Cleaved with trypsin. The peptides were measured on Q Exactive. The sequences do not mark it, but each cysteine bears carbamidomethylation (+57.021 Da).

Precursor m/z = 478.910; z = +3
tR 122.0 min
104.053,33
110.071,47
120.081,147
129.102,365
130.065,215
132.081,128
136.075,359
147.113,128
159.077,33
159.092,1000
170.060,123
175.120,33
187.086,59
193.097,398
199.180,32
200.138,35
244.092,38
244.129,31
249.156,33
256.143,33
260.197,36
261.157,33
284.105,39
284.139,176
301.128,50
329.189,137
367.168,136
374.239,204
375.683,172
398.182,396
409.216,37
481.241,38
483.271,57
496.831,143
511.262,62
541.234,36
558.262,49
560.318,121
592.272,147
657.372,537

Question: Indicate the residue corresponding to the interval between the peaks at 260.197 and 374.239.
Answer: The residue mass of asparagine (N) is 114.043, which matches the gap of 114.042.

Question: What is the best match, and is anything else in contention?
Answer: {"GYKDQWPWNIK": "almost certain, 99%"}

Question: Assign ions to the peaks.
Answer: 147.113 (y1) | 260.197 (y2) | 374.239 (y3) | 560.318 (y4) | 657.372 (y5) | 329.189 (y5^2) | 592.272 (b5) | 129.102 (y1-H2O) | 193.097 (a2) | 244.092 (int(DQ)) | 244.129 (int(KD)) | 256.143 (int(WP-CO)) | 284.139 (int(WP)) | 301.128 (int(WN)) | 398.182 (int(PWN)) | 511.262 (int(PWNI)) | 558.262 (int(KDQW)) | 136.075 (imm(Y)) | 159.092 (imm(W))

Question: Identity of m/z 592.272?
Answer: mz=592.272; ion=b5; description=the first 5 residues (GYKDQ), charge 1+

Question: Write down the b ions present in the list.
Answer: b5.

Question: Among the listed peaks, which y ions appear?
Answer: y1, y2, y3, y4 and y5.

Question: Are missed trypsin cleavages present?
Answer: Cleavage was missed after K3, for a total of 1.